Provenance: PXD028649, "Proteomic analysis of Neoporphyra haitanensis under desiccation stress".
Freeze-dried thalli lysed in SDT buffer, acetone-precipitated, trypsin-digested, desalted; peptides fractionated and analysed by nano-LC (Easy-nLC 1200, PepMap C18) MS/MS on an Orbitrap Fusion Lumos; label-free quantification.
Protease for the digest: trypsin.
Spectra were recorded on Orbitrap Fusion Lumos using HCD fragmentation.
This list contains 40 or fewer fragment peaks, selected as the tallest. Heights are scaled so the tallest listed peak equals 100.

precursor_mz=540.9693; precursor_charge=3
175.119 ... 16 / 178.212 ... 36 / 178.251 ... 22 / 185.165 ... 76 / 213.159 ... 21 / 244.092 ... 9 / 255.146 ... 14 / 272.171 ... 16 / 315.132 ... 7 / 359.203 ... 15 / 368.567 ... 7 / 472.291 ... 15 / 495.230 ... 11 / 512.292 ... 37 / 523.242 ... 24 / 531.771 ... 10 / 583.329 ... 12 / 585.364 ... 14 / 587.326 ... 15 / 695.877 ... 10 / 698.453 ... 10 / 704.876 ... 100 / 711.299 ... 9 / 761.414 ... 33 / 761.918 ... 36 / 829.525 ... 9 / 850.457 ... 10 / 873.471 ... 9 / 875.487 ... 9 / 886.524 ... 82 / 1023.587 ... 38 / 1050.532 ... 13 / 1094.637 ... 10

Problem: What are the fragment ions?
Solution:
m/z 175.119: y1
m/z 272.171: y2
m/z 359.203: y3
m/z 472.291: y4
m/z 585.364: y5
m/z 698.453: y6
m/z 886.524: y8
m/z 1023.587: y9
m/z 512.292: y9++
m/z 583.329: y11++
m/z 704.876: y14++
m/z 761.414: y15++
m/z 213.159: b2
m/z 255.146: y2-NH3
m/z 695.877: y14-H2O++
m/z 185.165: a2
m/z 244.092: internal GGE
m/z 315.132: internal GGEA
m/z 761.918: y15++ M+1

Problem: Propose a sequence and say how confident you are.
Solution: VLGGEAAHGMLILSPR - secure, 99%

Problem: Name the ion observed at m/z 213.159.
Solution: That's b2 at m/z 213.159, in other words the first 2 residues (VL), charge 1+.

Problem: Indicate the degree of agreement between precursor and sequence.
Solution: From the calculated m/z, 540.9679, an error of +2.7 ppm follows.

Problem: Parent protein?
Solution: Uncharacterized protein (I4F81_001410, A0ACC3BLI4, Pyropia yezoensis), residues 262 to 277.